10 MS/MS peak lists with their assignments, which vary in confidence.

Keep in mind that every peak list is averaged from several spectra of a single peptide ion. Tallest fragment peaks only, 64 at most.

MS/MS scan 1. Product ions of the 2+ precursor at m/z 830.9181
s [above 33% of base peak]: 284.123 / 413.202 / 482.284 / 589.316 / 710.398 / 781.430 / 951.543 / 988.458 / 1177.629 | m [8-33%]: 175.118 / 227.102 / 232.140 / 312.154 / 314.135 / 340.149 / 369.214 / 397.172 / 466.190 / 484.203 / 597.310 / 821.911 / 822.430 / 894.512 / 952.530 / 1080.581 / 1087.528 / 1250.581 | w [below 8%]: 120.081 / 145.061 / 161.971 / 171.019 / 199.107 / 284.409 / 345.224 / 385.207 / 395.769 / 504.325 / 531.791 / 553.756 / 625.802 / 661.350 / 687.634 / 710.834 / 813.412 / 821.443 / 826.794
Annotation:
mz,ion
145.061,internal GS
175.118,y1
199.107,internal PE-CO
227.102,internal PE
232.140,y2
284.123,internal PEG
312.154,a3
314.135,internal SPE
340.149,b3
345.224,y3
397.172,b4
466.190,b5-H2O
482.284,y4
484.203,b5
531.791,y10-H2O++
589.316,y11++
597.310,y5
661.350,y13++
710.398,y6
781.430,y7
821.911,parent-H2O++
894.512,y8
951.543,y9
1080.581,y10
1177.629,y11
Possible sequences:
- Q[Gln->pyro-Glu]DLGSPEGIALDHLGR (0.99)
Modified residues: cyclisation to pyroglutamate on Q1; Chemical formula: C71H113N21O25; Explained intensity: 74%

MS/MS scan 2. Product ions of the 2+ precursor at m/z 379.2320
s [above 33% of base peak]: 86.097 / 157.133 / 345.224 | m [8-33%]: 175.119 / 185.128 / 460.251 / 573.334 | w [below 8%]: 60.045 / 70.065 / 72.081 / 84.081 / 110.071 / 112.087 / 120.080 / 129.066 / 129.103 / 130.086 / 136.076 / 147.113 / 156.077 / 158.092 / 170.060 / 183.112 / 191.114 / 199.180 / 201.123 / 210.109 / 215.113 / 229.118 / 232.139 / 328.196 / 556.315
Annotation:
mz,ion
86.097,immonium L/I
112.087,immonium R-NH3
157.133,a2
158.092,y1-NH3
175.119,y1
185.128,b2
201.123,internal LD-CO
215.113,y2-NH3
229.118,internal LD
232.139,y2
328.196,y3-NH3
345.224,y3
460.251,y4
573.334,y5
Possible sequences:
- ALLDIGR (0.99)
Modified residues: none; Chemical formula: C33H60N10O10; Explained intensity: 84%

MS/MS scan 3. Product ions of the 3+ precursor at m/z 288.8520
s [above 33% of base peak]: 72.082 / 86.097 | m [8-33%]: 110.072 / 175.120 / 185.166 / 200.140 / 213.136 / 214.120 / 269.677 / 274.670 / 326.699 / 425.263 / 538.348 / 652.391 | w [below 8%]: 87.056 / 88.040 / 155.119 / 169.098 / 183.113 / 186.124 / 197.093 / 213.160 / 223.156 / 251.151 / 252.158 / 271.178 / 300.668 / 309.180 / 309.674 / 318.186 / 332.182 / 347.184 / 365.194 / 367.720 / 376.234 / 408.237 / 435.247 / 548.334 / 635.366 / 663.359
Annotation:
mz,ion
72.082,immonium V
86.097,immonium L/I
87.056,immonium N
110.072,immonium H
175.120,y1
185.166,a2
186.124,internal VN-CO
213.136,y3++
213.160,b2
214.120,internal VN
223.156,internal LH-CO
251.151,internal LH
252.158,internal LH M+1
269.677,y4++
271.178,y2-NH3
318.186,y5-NH3++
326.699,y5++
365.194,internal NLH
367.720,y6-NH3++
376.234,y6++
408.237,y3-NH3
425.263,y3
538.348,y4
635.366,y5-NH3
652.391,y5
Possible sequences:
- LVNLHLR (0.99)
Modified residues: none; Chemical formula: C39H69N13O9; Explained intensity: 85%

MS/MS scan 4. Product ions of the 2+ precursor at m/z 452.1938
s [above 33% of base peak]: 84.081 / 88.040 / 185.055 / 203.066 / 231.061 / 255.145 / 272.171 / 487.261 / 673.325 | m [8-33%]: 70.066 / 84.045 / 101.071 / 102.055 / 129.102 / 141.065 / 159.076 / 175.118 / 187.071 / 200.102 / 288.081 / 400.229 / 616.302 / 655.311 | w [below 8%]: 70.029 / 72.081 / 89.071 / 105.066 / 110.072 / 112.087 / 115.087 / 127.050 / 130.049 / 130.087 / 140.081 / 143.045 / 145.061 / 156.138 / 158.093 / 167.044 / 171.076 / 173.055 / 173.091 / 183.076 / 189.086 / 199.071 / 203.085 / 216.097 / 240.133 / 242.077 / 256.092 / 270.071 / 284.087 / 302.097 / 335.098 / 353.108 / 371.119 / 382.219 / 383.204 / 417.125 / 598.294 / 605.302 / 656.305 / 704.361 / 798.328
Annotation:
mz,ion
70.066,immonium P
84.045,immonium E-H2O
88.040,a1
101.071,immonium Q
102.055,immonium E
112.087,immonium R-NH3
145.061,internal DG-CO
158.093,y1-NH3
159.076,internal GE-CO
173.055,internal DG
175.118,y1
187.071,internal GE
203.066,a2
216.097,internal SQ
231.061,b2
255.145,y2-NH3
270.071,b3-H2O
272.171,y2
284.087,internal DGE-H2O
288.081,b3
302.097,internal DGE
382.219,y3-H2O
383.204,y3-NH3
400.229,y3
417.125,b4
487.261,y4
598.294,y5-H2O
616.302,y5
655.311,y6-H2O
656.305,y6-H2O M+1
673.325,y6
Possible sequences:
- DDGESQPR (0.99)
Modified residues: none; Chemical formula: C34H54N12O17; Explained intensity: 72%

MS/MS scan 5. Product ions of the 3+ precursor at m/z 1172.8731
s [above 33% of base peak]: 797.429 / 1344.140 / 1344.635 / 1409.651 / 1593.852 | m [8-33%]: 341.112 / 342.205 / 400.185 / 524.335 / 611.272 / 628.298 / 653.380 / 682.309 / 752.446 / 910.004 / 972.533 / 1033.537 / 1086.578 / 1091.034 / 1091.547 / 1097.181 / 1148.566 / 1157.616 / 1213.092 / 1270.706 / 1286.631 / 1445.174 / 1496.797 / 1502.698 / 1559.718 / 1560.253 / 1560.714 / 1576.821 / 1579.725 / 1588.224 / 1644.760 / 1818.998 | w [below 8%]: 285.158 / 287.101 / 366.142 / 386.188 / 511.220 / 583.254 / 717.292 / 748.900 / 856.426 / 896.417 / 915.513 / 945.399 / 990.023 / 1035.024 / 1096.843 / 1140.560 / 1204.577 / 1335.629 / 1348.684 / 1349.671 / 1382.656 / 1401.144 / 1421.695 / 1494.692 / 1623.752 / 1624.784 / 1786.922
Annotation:
mz,ion
285.158,internal LGN
287.101,internal GND
342.205,b3
386.188,internal C[Carbamidomethyl]PK
400.185,internal LGND
524.335,y4
611.272,b6-NH3
628.298,b6
653.380,y5
682.309,b7-NH3
748.900,y13++
752.446,y6
797.429,y14++
910.004,y16++
915.513,y7
945.399,b9
972.533,y8
990.023,y17++
1033.537,y18++
1086.578,y9
1096.843,y29+++
1097.181,y29+++ M+1
1148.566,y20++
1157.616,y10
1204.577,y21-NH3++
1213.092,y21++
1270.706,y11
1286.631,y22++
1335.629,y23-NH3++
1344.140,y23++
1344.635,y23++ M+1
1401.144,y24-NH3++
1409.651,y24++
1445.174,y25++
1496.797,y13
1502.698,y26++
1559.718,y27++
1576.821,y14-NH3
1579.725,y28-NH3++
1588.224,y28++
1593.852,y14
1644.760,y29++
1818.998,y16
Possible sequences:
- VELGNDAMDFEDDSC[Carbamidomethyl]PKPPEIANGYVEHLVR (0.99)
Modified residues: carbamidomethylation on C15; Chemical formula: C151H230N40O53S2; Explained intensity: 82%

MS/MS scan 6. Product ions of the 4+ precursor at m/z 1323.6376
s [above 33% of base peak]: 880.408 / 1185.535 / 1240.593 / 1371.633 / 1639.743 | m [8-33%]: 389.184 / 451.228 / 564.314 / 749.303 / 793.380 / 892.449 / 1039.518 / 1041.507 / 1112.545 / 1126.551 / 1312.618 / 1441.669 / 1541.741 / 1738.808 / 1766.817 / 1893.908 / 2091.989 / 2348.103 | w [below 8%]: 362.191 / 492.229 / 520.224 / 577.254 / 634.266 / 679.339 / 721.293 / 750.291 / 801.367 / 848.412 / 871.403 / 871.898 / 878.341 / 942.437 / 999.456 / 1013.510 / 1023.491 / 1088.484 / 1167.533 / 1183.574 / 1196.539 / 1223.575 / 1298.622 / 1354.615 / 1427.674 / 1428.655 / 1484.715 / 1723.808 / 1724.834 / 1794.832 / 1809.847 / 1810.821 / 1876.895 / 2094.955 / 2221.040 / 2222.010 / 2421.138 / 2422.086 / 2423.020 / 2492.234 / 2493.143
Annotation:
mz,ion
577.254,y5
749.303,y7
878.341,y8
1088.484,y10
1167.533,y11-H2O
1185.535,y11
1298.622,y12
1427.674,y13
1428.655,y13 M+1
1639.743,y15
1738.808,y16
1809.847,y17
1810.821,y17 M+1
Possible sequences:
- DPQTHSNRIYRM[Oxidation]IKLGLGIDEDEVTAEEPSAAVPDEIPPLEGDEDASR (0.60)

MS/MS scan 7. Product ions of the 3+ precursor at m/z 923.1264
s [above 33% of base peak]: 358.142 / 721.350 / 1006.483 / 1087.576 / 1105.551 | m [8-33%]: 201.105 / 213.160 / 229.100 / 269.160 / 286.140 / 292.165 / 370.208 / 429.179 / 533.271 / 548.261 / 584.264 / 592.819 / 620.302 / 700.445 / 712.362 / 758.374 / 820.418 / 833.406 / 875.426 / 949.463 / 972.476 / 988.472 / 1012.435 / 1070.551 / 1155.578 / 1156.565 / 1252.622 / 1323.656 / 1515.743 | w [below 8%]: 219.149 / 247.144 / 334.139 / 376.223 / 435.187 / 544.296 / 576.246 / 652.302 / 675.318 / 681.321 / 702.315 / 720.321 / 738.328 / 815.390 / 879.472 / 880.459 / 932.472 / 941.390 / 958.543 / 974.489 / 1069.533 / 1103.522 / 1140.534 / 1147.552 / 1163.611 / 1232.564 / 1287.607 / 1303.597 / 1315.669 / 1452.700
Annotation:
mz,ion
201.105,internal PM-CO
213.160,b2
219.149,internal FV-CO
229.100,internal PM
247.144,internal FV
269.160,y2
286.140,internal VGE
292.165,internal YK
358.142,internal EPM
370.208,y3
376.223,b3
429.179,internal PMEA
533.271,y4
544.296,b10++
576.246,internal PMEAF
584.264,internal PVGSNE
592.819,b11++
620.302,y5
675.318,internal PMEAFV
700.445,b6
721.350,y6
758.374,b14++
820.418,y7
949.463,y8
958.543,b9
988.472,y9-H2O
1006.483,y9
1070.551,b10-NH3
1087.576,b10
1105.551,y10
1252.622,y11
1315.669,b12
1323.656,y12
1452.700,y13
1515.743,b14
Possible sequences:
- IVYKPVGSNEPMEAFVGEVTSYTLH (0.99)
Modified residues: none; Chemical formula: C126H191N29O39S; Explained intensity: 75%

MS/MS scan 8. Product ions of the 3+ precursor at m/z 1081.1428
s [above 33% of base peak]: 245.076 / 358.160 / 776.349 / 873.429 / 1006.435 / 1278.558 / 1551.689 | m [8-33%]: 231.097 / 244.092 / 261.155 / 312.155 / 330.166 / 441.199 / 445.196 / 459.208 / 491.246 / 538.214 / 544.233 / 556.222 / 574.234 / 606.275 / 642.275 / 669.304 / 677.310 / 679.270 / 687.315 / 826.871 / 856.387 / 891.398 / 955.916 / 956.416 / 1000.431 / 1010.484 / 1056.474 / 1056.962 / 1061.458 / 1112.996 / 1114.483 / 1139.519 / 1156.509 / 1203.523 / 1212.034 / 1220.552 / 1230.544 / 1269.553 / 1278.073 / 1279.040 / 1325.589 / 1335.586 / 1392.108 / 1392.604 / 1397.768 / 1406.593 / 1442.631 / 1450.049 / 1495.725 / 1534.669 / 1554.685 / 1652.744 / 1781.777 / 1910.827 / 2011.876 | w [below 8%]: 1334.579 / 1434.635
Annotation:
mz,ion
231.097,internal TE
244.092,internal DQ
245.076,b2
261.155,y2
330.166,a3
358.160,b3
441.199,b4-H2O
445.196,internal TDLD
459.208,b4
491.246,y4
556.222,b5-H2O
574.234,b5
606.275,y5
669.304,b6-H2O
677.310,y6
679.270,internal PEGEEH
687.315,b6
826.871,y15++
873.429,y8
891.398,y16++
955.916,y17++
956.416,y17++ M+1
1006.435,y18++
1010.484,y9
1112.996,y20++
1139.519,y10
1156.509,y21++
1212.034,y22-NH3++
1220.552,y22++
1230.544,b11
1269.553,y23-NH3++
1325.589,y12
1334.579,y24++
1392.108,y25++
1392.604,y25++ M+1
1442.631,y26++
1534.669,y14-NH3
1551.689,y14
1554.685,y28-H2O++
1652.744,y15
1781.777,y16
1910.827,y17
2011.876,y18
Possible sequences:
- DELTDLDQSNVTEETPEGEEHPVADTENK (0.99)
Modified residues: none; Chemical formula: C132H205N35O60; Explained intensity: 75%

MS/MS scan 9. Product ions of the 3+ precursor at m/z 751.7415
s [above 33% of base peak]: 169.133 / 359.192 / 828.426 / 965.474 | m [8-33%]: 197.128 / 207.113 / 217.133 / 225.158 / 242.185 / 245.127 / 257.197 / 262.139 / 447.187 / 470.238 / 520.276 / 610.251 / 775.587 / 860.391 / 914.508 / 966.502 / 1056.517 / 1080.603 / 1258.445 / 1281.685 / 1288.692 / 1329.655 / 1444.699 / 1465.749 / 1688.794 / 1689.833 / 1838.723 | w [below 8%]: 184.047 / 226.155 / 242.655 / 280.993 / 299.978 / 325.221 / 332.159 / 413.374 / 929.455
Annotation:
mz,ion
169.133,internal PV-CO
197.128,internal PV
217.133,internal PF-CO
225.158,b2-NH3
226.155,internal KP
242.185,b2
245.127,internal PF
257.197,internal KK
262.139,y2
325.221,internal KPV
332.159,internal PFS
359.192,y3
447.187,internal PFSD
470.238,internal PVC[Carbamidomethyl]L
610.251,internal PFSDY
828.426,y7
965.474,y8
Possible sequences:
- LKKPVPFSDYIHPVC[Carbamidomethyl]LPDK (0.90)
Modified residues: carbamidomethylation on C15; Chemical formula: C106H165N25O27S; Explained intensity: 61%

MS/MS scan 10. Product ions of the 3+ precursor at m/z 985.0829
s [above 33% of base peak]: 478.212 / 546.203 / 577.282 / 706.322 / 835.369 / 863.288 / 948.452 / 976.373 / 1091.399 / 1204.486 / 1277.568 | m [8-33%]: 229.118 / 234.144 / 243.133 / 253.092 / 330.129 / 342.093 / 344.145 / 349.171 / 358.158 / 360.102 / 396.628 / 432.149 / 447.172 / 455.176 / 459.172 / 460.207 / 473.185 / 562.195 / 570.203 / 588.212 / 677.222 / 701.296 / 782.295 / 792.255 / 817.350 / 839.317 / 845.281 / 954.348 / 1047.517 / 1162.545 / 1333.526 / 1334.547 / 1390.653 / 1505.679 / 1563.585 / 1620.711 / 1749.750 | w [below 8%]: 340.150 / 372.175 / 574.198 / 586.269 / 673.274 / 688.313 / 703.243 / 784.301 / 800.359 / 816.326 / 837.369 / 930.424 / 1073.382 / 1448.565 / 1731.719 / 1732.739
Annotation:
mz,ion
229.118,internal ID
234.144,y2
243.133,internal IE
253.092,b2
330.129,internal DDV
340.150,internal DIE-H2O
342.093,internal EDD-H2O
344.145,internal DDL
349.171,y3
358.158,internal DIE
360.102,internal EDD
372.175,internal IEE
396.628,b7++
432.149,b8++
447.172,b4
459.172,internal DDLD
460.207,y4-H2O
473.185,internal DIED
478.212,y4
546.203,b10++
562.195,b5
577.282,y5
677.222,b6
688.313,y6-H2O
706.322,y6
782.295,b14++
792.255,b7
817.350,y7-H2O
835.369,y7
845.281,b8-H2O
863.288,b8
948.452,y8
976.373,b9
1047.517,y9
1073.382,b10-H2O
1091.399,b10
1162.545,y10
1204.486,b11
1277.568,y11
1333.526,b12
1334.547,b12 M+1
1390.653,y12
1448.565,b13
1505.679,y13
1563.585,b14
1620.711,y14
1732.739,y15-NH3
1749.750,y15
Possible sequences:
- HDGHDDDAIDIEDDLDDVIEEVEDSK (0.99)
Modified residues: none; Chemical formula: C120H181N31O56; Explained intensity: 90%

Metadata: The sample analysed here came from Mus musculus. Which fragmentation method? HCD.